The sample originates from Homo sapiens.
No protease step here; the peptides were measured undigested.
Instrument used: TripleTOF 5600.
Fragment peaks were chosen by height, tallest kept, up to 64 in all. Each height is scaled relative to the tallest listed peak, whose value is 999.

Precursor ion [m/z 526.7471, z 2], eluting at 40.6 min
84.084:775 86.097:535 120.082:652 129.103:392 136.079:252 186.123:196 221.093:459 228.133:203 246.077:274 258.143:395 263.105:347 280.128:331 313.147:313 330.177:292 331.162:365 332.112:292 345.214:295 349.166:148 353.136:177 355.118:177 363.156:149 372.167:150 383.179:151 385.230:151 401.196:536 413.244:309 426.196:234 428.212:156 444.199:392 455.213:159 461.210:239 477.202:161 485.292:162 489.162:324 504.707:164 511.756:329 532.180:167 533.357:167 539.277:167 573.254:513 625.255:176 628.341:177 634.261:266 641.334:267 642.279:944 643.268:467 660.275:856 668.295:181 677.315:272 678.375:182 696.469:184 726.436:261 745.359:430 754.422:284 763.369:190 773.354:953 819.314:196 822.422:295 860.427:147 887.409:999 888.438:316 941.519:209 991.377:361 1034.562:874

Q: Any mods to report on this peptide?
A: No, nothing to report.

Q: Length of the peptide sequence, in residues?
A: Residues: 9.

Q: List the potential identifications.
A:
1. KEADESLNF: 99%

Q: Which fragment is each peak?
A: {"86.097": "imm. L/I", "120.082": "imm. F", "258.143": "b2+", "263.105": "y2-NH3+", "280.128": "y2+", "332.112": "internal DES", "426.196": "b4-H2O+", "444.199": "b4+", "573.254": "b5+", "642.279": "b6-H2O+", "643.268": "b6-NH3+", "660.275": "b6+", "745.359": "a7+", "773.354": "b7+", "887.409": "b8+"}